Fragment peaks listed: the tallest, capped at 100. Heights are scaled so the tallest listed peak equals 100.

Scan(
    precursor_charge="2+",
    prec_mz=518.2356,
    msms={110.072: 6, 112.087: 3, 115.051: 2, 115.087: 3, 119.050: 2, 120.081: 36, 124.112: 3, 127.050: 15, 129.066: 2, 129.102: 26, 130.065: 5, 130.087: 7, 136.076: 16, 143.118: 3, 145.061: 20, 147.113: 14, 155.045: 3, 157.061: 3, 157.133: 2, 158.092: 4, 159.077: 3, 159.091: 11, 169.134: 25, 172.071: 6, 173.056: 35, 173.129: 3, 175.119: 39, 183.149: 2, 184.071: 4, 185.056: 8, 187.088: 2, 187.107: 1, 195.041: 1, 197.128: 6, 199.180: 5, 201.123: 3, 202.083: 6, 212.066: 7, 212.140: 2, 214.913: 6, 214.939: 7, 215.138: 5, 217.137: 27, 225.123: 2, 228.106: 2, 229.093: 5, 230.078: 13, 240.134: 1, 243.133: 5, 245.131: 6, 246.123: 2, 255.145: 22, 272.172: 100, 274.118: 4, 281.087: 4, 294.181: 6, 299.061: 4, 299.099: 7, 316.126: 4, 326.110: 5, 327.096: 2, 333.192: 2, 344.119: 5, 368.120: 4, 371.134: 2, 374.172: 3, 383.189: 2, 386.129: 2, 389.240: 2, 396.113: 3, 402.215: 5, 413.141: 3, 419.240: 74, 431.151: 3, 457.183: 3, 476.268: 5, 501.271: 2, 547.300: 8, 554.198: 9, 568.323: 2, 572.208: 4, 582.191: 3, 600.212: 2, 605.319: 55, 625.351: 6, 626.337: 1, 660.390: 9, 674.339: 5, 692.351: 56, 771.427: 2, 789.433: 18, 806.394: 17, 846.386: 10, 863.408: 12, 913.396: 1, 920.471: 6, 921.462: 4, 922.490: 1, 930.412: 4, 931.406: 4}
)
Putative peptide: DGGNSWFPR (0.99)
PTMs: none
Formula: C46H62N14O14
Error: -0.3 ppm
Explained intensity: 61%
Cleavages seen: 7 of 8
Order not fixed by the main ion series: D1-G2
What each peak is: y(1) (175.12); y(2) (272.17); y(3) (419.24); y(4) (605.32); y(5) (692.35); y(6) (806.39); y(7) (863.41); b(2) (173.06); b(3) (230.08); b(4) (344.12); b(5) (431.15); y(1)-NH3 (158.09); y(2)-NH3 (255.15); y(3)-NH3 (402.22); y(5)-H2O (674.34); y(7)-NH3 (846.39); b(2)-H2O (155.05); b(3)-H2O (212.07); b(4)-H2O (326.11); b(4)-NH3 (327.10); b(5)-H2O (413.14); a(2) (145.06); a(3) (202.08); a(4) (316.13); GG internal (115.05); GN internal (172.07); GGN internal (229.09); SW-CO internal (246.12); SW internal (274.12); imm. R-NH3 (112.09); imm. F (120.08); imm. W (159.09)

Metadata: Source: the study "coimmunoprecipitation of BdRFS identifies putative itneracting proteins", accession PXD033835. Species: Brachypodium distachyon. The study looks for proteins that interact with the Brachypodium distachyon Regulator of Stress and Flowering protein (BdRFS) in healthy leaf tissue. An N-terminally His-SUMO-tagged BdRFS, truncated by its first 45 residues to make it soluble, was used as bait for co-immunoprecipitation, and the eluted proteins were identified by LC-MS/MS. Experimental condition: material: leaf; health: healthy; extract: co-immunoprecipitation eluate, in-gel trypsin digest. Protease for the digest: trypsin. Spectra from Q Exactive HF. The peak lists were processed by MaxQuant, which moves fragments of known charge to their 1+ m/z.